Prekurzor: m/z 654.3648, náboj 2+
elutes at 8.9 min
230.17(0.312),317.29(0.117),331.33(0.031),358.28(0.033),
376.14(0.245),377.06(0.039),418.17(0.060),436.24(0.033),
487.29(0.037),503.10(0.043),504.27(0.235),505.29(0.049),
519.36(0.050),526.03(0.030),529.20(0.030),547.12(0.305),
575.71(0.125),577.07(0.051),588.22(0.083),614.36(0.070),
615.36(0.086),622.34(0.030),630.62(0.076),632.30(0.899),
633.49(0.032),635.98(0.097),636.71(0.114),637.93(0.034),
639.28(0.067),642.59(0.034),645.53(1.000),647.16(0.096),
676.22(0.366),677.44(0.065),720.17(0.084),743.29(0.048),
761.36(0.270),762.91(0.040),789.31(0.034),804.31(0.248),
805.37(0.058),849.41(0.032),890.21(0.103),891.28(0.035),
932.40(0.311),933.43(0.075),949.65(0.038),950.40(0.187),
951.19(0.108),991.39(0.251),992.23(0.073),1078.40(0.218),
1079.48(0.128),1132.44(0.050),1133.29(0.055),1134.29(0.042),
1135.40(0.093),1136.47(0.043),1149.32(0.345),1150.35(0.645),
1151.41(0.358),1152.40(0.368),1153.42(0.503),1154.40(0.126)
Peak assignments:
* 376.14 = y1 +K[TMT6plex]
* 504.27 = y2 +Q
* 632.30 = y3 +Q
* 761.36 = y4 +E
* 418.17 = b2 +[TMT6plex]-TS
* 547.12 = b3 +E
* 676.22 = b4 +E
* 804.31 = b5 +Q
* 932.40 = b6 +Q
* 358.28 = y1-H2O
* 487.29 = y2-NH3
* 614.36 = y3-H2O
* 615.36 = y3-NH3
* 743.29 = y4-H2O
* 529.20 = b3-H2O
* 519.36 = a3
* 645.53 = p-H2O++
* 377.06 = y1 isotope
* 505.29 = y2 isotope
* 633.49 = y3 isotope
* 805.37 = b5 isotope
* 933.43 = b6 isotope
First choice: [TMT6plex]-TSEEQQK[TMT6plex]
Confidence in the match: 98%
Modified residues: a TMT 6/10/11-plex tag on the N-terminus and a TMT 6/10/11-plex tag on K7
Bond coverage: 5 of 6
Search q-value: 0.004
Protein's organism: Homo sapiens
Neutral mass: 1306.715 Da

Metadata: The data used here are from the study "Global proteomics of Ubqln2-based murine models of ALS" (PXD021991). Organisms in this study: Homo sapiens and Mus musculus. Experimental condition: material: hippocampus; tmt channels: Ubqln2 knockout and wild type littermates mixed; method: TMT10-plex SPS-MS3, Orbitrap Fusion; fraction: 7. Protein digestion was performed with trypsin. Tandem mass spectra were obtained by CID. Expect fragment mass errors of up to 0.5 m/z.